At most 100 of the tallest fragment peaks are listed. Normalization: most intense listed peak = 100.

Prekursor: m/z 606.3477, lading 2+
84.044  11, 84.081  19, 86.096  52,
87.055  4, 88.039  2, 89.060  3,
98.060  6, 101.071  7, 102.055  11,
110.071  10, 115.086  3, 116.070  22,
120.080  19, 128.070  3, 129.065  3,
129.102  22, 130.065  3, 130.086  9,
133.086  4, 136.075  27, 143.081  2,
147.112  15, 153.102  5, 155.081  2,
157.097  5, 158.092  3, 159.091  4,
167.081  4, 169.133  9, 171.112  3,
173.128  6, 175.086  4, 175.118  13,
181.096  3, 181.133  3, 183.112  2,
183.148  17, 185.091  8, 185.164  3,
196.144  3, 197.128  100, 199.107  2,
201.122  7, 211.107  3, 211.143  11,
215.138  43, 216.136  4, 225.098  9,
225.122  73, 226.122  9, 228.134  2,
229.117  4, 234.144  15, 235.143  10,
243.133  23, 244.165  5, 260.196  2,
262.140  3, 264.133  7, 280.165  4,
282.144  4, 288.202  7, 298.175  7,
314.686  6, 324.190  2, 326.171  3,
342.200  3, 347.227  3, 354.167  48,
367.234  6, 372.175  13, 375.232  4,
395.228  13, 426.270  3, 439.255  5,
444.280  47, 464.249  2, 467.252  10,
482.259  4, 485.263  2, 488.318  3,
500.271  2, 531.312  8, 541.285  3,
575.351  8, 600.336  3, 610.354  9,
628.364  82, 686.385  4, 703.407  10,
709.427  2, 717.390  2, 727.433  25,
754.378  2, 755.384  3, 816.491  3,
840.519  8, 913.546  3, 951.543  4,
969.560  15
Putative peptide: (+42.01)-TVEIVPSPISK
Confidence in the match: moderate
Observed mass: 1210.681 Da
Fragment assignments:
- internal VP, 197.128
- y6, 628.364
- b2-H2O, 225.122
- L/I immonium, 86.096
- b3-H2O, 354.167
- y4, 444.280
- a2, 215.138
- y7, 727.433
- b2, 243.133
- a1, 116.070
- y1-H2O, 129.102
- K-NH3 immonium, 84.081
- internal PI-CO, 183.148
- y9, 969.560
- y1, 147.112
- y2, 234.144
- b3, 372.175
- internal PSPI, 395.228
- internal PI, 211.143
- E immonium, 102.055
- E-H2O immonium, 84.044
- b4-H2O, 467.252
- y1-NH3, 130.086
- internal VP-CO, 169.133
- y6-H2O, 610.354
- y8, 840.519
- y5, 531.312
- internal PS, 185.091
- internal SPI, 298.175
- internal IS, 201.122
- internal PSP-H2O, 264.133
- internal IS-CO, 173.128
- y6 2+, 314.686
- internal PS-CO, 157.097
- internal EIVP, 439.255
- y9-H2O, 951.543
- internal PS-H2O, 167.081
- internal PSP, 282.144
- internal PSPIS, 482.259
- y2-H2O, 216.136
- internal VE, 229.117
- internal SPI-H2O, 280.165
- y4-H2O, 426.270
- internal VE-H2O, 211.107
- internal VEI, 342.200
- y3, 347.227
- internal VEI-H2O, 324.190
- b4, 485.263
- y7-H2O, 709.427
- internal IS-H2O, 183.112

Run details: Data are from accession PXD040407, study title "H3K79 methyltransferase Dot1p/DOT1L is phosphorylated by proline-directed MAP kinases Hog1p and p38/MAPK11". The sample originates from Saccharomyces cerevisiae. Sample conditions: material: purified Dot1p protein (gel band). For digestion, trypsin was used. The instrument used was Q Exactive HF.